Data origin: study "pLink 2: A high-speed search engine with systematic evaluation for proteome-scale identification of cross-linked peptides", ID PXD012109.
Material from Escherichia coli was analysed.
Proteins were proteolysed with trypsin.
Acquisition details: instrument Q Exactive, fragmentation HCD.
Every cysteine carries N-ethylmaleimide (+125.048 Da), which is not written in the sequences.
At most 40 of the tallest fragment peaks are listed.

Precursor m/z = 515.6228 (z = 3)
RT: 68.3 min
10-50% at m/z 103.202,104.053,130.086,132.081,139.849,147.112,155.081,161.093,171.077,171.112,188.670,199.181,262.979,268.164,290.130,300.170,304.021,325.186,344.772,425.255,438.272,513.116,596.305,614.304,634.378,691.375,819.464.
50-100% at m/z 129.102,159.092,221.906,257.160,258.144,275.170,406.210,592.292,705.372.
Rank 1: TSTPGLGLLLWMQK - 99%
Mods: none | Calculated mass: 1543.8432 Da | Precursor mass error: +2.2 ppm | Bonds covered: 7 of 13 | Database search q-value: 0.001 | Protein: Thiamine-binding periplasmic protein (thiB, P31550) | Taxon: Escherichia coli | Measured neutral mass: 1543.847 Da
Peak identities:
y1: 147.112
y2: 275.170
y3: 406.210
y4: 592.292
y5: 705.372
b3: 290.130
b7: 614.304
y1-18: 129.102
y1-17: 130.086
y2-18: 257.160
y2-17: 258.144
b2-18: 171.077
b7-18: 596.305
a2: 161.093
internal PG: 155.081
internal GL: 171.112
internal PGL: 268.164
internal LW: 300.170
internal PGLG: 325.186
internal PGLGL: 438.272
immonium M: 104.053
immonium W: 159.092